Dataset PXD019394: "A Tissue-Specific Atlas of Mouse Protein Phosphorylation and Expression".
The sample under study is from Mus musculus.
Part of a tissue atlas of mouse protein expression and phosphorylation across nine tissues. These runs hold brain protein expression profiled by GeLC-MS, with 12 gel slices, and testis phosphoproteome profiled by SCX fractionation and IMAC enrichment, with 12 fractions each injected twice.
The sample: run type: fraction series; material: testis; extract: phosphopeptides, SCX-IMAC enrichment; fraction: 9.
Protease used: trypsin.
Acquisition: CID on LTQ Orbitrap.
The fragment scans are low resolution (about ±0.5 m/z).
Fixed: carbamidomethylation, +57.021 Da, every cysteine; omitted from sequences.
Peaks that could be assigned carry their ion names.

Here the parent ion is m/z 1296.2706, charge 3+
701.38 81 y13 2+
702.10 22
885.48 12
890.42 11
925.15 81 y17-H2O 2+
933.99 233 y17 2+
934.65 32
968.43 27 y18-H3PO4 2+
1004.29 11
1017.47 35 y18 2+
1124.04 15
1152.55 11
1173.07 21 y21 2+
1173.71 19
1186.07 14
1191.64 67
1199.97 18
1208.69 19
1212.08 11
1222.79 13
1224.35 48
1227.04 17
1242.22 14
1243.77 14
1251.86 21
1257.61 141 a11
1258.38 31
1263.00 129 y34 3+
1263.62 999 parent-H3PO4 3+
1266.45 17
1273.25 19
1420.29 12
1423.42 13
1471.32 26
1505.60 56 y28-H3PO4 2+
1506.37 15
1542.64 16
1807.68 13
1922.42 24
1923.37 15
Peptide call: TDVSNFDEEFTGEAPTLS[Phospho]PPRDARPLTAAEQAAFR
Certainty: probable, 90%
Alternative assignments: none in contention
Mods: phosphorylation on S18 | Calculated mass: 3885.7847 Da | Cleavages seen: 5 of 34 | From protein: Serine/threonine-protein kinase N1 (Pkn1, P70268)